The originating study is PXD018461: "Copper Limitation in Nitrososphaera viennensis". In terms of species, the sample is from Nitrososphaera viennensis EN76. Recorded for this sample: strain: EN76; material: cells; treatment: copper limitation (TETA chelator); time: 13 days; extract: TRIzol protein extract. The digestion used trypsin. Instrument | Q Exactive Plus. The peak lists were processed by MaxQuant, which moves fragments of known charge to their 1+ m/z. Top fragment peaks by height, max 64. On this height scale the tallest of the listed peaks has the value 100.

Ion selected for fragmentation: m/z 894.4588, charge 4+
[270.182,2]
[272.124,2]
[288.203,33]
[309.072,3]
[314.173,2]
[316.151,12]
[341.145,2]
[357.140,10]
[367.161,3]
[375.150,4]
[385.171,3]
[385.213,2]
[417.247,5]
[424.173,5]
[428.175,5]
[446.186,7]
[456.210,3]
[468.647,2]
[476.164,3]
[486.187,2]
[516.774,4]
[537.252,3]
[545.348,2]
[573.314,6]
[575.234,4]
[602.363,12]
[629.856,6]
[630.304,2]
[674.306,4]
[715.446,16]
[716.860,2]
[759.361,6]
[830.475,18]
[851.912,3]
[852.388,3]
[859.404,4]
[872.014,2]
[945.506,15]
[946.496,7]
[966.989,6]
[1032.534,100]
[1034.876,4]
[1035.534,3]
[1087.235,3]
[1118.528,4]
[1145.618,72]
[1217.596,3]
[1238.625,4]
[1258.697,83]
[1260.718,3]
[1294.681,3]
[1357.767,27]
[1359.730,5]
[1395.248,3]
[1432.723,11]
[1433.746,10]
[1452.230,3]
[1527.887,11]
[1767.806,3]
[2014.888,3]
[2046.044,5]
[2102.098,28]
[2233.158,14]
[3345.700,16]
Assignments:
- 270.182: VGL internal
- 272.124: AEA internal
- 288.203: y2+
- 314.173: EAL internal
- 316.151: b3+
- 375.150: ESSA internal
- 385.171: b4-H2O+
- 417.247: y3+
- 456.210: b5-H2O+
- 516.774: y9++
- 545.348: y4+
- 573.314: y10++
- 602.363: y5+
- 629.856: y11++
- 674.306: b7+
- 715.446: y6+
- 830.475: y7+
- 945.506: y8+
- 1032.534: y9+
- 1087.235: y31+++
- 1145.618: y10+
- 1258.697: y11+
- 1294.681: y24++
- 1357.767: y12+
- 1527.887: y14+
- 2102.098: y20+
- 2233.158: y21+
What it could be:
1. VESSAEALAEINKMGDTSDVGLVLLSDDIGKEIR | 0.99
Mods: none
Molecular formula: C151H256N40O57S
Monoisotopic mass: 3573.8084 Da
Mass error: -0.6 ppm
Backbone bonds with an ion: 17 of 33
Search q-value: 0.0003
Source protein: Archaeal A1A0-type ATP synthase, subunit F (atpF, A0A060HNI0)
Protein positions: 25-58
Organism: Nitrososphaera viennensis
Neutral mass: 3573.806 Da
Residues whose order the peaks leave open: V1-S3, S4-A7, L8-E10, I11-K13, G15-V20, G21-L22, I33-R34